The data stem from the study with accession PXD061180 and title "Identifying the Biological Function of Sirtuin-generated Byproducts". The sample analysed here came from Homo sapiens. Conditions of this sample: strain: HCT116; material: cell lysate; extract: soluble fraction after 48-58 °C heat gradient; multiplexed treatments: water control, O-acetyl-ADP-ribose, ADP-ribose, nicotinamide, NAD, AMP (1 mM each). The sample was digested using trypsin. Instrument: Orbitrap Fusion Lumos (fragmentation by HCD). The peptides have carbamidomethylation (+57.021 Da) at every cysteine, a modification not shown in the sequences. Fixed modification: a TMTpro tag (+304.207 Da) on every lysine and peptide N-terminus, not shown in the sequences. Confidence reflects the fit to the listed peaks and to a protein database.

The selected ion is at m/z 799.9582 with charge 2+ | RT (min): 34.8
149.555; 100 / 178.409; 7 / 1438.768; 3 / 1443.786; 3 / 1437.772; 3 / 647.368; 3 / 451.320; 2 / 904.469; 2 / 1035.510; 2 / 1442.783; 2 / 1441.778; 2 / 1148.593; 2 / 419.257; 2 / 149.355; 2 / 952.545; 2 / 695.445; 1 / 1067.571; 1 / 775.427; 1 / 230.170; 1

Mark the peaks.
[(451.320, "y1"), (695.445, "y3"), (952.545, "y5"), (1067.571, "y6"), (419.257, "b1"), (647.368, "b3"), (775.427, "b4"), (904.469, "b5"), (1035.510, "b6"), (1148.593, "b7")]

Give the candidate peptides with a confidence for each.
NIDQEMLK
Confidence: 90%
Not ruled out: none

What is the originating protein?
COP9 signalosome complex subunit 3 (COPS3, Q9UNS2), residues 375 to 382.

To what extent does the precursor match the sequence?
m/z calculated: 799.9570. Resulting error: +1.5 ppm.

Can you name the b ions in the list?
b1, b3, b4, b5, b6 and b7.